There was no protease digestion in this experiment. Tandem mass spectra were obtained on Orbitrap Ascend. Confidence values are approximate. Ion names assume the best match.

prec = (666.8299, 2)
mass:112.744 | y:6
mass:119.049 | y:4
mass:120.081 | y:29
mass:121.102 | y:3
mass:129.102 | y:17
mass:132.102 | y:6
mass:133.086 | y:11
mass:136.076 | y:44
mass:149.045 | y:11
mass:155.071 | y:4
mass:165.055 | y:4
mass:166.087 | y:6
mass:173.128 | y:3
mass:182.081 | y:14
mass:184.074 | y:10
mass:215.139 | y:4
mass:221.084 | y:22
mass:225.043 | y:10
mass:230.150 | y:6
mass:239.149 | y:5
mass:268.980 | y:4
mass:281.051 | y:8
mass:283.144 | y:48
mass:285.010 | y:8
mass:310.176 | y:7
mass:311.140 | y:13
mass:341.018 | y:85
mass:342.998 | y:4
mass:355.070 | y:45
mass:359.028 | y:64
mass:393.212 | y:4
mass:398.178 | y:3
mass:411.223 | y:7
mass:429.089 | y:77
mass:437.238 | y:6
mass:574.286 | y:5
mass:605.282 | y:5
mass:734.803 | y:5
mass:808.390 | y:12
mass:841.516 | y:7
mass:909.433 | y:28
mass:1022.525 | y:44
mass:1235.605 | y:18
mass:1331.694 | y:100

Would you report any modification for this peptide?
Modifications to report: none.

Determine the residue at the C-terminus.
Y, that is, tyrosine.

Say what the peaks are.
immonium F at 120.081; immonium Y at 136.076; y1 at 182.081; a2 at 283.144; y2 at 310.176; b2 at 311.140; y3-H2O at 393.212; y3 at 411.223; y4 at 574.286; y6 at 808.390; y7 at 909.433; y8 at 1022.525

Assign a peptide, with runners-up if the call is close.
{"YFLTSFYTKY": "secure, 99%"}